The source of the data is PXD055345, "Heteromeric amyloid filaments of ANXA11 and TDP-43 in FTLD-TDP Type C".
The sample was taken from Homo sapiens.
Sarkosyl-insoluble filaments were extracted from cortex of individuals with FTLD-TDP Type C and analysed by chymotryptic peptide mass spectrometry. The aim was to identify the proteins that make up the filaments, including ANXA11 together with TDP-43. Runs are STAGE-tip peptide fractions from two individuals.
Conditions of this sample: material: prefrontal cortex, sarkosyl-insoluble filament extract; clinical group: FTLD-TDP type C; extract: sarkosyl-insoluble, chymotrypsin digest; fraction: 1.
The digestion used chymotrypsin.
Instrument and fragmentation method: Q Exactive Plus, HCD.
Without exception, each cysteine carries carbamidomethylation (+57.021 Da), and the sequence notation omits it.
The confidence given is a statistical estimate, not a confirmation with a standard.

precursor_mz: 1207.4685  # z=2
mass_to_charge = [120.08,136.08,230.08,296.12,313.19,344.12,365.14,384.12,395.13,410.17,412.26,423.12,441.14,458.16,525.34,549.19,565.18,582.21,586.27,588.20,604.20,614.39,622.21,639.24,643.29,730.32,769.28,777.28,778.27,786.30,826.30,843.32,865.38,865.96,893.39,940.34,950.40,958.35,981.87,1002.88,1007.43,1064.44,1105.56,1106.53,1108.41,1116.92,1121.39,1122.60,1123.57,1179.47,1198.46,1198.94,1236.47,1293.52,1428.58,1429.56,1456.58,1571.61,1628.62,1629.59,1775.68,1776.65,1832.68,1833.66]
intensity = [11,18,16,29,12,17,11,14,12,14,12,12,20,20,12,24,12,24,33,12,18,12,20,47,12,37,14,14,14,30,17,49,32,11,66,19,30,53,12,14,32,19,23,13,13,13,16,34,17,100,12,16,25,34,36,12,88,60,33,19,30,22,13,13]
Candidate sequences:
1) GGGGGGSRGSYGGGDGGYN(deam)GFGGDGGNY: confident
Modifications: deamidation on N19
Molecular formula: C98H132N32O41
Stretches of unproven order: G1-R8, G23-D24
Peak identities:
- F immonium, 120.08
- Y immonium, 136.08
- GGD internal, 230.08
- y2, 296.12
- DGGN internal, 344.12
- GSYG internal, 365.14
- y4, 410.17
- y6-NH3, 565.18
- y6, 582.21
- b8, 586.27
- y7-NH3, 622.21
- y7, 639.24
- b9, 643.29
- b10, 730.32
- y8-NH3, 769.28
- y8, 786.30
- y9-NH3, 826.30
- y9, 843.32
- a11, 865.38
- b11, 893.39
- y10-H2O, 940.34
- b12, 950.40
- y10, 958.35
- b24++, 1002.88
- b13, 1007.43
- b14, 1064.44
- b27-NH3++, 1108.41
- b27++, 1116.92
- b15, 1179.47
- precursor-H2O++, 1198.46
- precursor-NH3++, 1198.94
- b17, 1293.52
- a18, 1428.58
- b18, 1456.58
- b19, 1571.61
- b20, 1628.62
- b21, 1775.68